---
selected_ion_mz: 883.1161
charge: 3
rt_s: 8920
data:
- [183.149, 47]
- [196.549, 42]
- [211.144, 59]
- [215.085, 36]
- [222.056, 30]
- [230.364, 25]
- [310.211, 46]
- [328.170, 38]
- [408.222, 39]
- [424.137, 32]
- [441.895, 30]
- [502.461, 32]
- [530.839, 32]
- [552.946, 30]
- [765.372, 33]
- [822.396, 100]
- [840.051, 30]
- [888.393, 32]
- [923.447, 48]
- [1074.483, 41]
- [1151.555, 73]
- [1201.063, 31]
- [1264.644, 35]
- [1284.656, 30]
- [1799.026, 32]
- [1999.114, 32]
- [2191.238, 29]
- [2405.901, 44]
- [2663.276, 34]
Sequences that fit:
#1 MTLLC[Carbamidomethyl]ESAPAPLVLDLTGDLENFK | 90%
Molecular formula: C117H191N27O38S2 | Monoisotopic mass: 2646.3285 Da | Share of listed intensity explained: 58% | Bond coverage: 8 of 23 | Taxon: Sparus aurata | Order not fixed by the main ion series: M1-A10, P11-L12, D15-L16, D19-E21, N22-K24
Assignments: 183.149 = internal PL-CO, 211.144 = internal PL, 215.085 = b2-H2O, 310.211 = internal PLV, 328.170 = b3-H2O, 408.222 = y3, 765.372 = y6, 822.396 = y7, 888.393 = b8-H2O, 923.447 = y8, 1074.483 = b10, 1151.555 = y10, 1264.644 = y11, 1284.656 = b12

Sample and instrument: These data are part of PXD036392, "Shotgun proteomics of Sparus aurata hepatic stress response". Sample: Sparus aurata. Experimental condition: material: liver; trial: net handling; time: 45 days. Proteolytic enzyme: trypsin. Acquisition was done on Q Exactive.